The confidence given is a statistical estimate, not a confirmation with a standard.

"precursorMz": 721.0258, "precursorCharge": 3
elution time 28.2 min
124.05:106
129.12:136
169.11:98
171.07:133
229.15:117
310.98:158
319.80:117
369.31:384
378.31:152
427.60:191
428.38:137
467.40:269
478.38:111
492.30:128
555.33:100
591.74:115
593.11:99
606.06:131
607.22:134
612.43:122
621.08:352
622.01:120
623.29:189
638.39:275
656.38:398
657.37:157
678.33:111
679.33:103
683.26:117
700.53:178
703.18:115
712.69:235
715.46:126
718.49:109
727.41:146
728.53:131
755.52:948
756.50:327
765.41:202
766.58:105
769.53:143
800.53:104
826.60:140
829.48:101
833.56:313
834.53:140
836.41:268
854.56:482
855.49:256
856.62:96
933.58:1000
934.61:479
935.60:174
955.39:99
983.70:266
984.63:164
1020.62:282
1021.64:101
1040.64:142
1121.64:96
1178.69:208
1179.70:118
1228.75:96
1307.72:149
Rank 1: REAPTTVVEGTSPASAETTEK
Posterior probability: 0.99
PTMs: none
Formula: C89H149N25O37
Calculated mass: 2160.0546 Da
Matched intensity: 62%
Bond coverage: 12 of 20
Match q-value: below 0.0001
Residues the ladder does not order: R1-T5, A16-E17, T18-K21
Annotation: [(478.38, "y4"), (678.33, "y6"), (765.41, "y7"), (836.41, "y8"), (933.58, "y9"), (467.40, "y9++"), (1020.62, "y10"), (1121.64, "y11"), (1178.69, "y12"), (1307.72, "y13"), (555.33, "b5"), (656.38, "b6"), (755.52, "b7"), (378.31, "b7++"), (983.70, "b9"), (492.30, "b9++"), (1040.64, "b10"), (1228.75, "b12"), (638.39, "b6-H2O"), (606.06, "b12-H2O++"), (833.56, "b17-H2O++"), (826.60, "a8"), (129.12, "a1 or y1-H2O"), (854.56, "b8 or y17++"), (715.46, "p-H2O+++"), (657.37, "b6 iso1"), (756.50, "b7 iso1"), (766.58, "y7 iso1"), (934.61, "y9 iso1"), (984.63, "b9 iso1"), (1021.64, "y10 iso1"), (1179.70, "y12 iso1")]

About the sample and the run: The sample was sourced from Toxoplasma gondii. Digestion of the proteins employed trypsin. What were the spectra measured on? Orbitrap Eclipse. MS2 resolution: low (0.5 m/z tolerance).